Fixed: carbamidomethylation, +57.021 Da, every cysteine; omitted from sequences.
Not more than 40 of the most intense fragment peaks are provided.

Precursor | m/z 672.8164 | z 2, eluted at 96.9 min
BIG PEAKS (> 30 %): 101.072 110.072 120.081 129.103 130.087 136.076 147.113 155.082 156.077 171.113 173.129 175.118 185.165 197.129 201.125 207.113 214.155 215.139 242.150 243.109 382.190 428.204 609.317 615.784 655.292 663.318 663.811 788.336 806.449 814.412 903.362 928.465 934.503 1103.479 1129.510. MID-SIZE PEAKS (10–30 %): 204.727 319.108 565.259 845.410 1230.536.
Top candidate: QLSIDSANCLSH
Reliability: 80%
Labelled peaks:
101.072  a1
110.072  H immonium
156.077  y1
214.155  a2
242.150  b2
243.109  y2
663.811  precursor-H2O^2
788.336  y7
903.362  y8
1103.479  y10

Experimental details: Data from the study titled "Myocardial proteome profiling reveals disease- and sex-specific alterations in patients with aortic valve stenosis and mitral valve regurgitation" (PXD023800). Sample origin: Homo sapiens. Sample conditions: run type: pooled QC; method: Q Exactive HF-X, label-free data-dependent acquisition, unfractionated. Protease for the digest: trypsin. Peptide fragmentation: HCD.